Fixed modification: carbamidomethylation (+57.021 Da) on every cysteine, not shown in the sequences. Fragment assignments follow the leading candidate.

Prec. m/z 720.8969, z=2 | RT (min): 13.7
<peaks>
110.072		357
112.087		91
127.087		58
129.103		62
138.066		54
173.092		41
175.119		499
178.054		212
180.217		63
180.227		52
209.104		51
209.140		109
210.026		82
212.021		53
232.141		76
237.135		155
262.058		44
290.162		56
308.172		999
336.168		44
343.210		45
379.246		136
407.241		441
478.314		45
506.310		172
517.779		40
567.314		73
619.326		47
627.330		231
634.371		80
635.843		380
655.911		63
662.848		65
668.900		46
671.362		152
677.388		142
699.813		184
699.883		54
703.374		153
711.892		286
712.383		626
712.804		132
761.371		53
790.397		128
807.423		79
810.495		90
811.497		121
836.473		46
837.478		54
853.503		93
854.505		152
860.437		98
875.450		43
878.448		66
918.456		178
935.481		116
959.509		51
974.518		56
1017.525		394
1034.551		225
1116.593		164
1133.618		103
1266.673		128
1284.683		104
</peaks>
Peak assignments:
y1 +R: 175.119
y7: 807.423
y8 +Q: 935.481
y9 +V: 1034.551
y9^2: 517.779
y10 +V: 1133.618
y10^2: 567.314
y11^2 +H: 635.843
y12^2 +A: 671.362
b3 +VAH: 308.172
b4 +V: 407.241
b5 +V: 506.310
b6 +Q: 634.371
b12: 1266.673
y7-NH3: 790.397
y8-NH3: 918.456
y9-NH3: 1017.525
y10-NH3: 1116.593
y11-NH3^2: 627.330
y12-NH3^2: 662.848
b3-H2O: 290.162
a4: 379.246
a5: 478.314
precursor-H2O^2: 711.892
precursor-NH3^2: 712.383
AH internal: 209.104
HV-CO internal: 209.140
HV internal: 237.135
imm(H): 110.072
imm(R-NH3): 112.087
Suggested sequence: VAHVVQSAFNGRR
Probability: 99%
Lower-ranked matches: -
Molecular formula: C62H101N23O17
Explained intensity: 71%
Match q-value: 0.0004
From protein: fructose-bisphosphate aldolase (fbaB, A0A0S4KUF4)
Protein positions: 235-247
Neutral mass: 1439.779 Da

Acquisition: The biological material was derived from Candidatus Nitrospira inopinata. Enzyme used for proteolysis: trypsin. How were the spectra acquired? On Q Exactive HF, using HCD.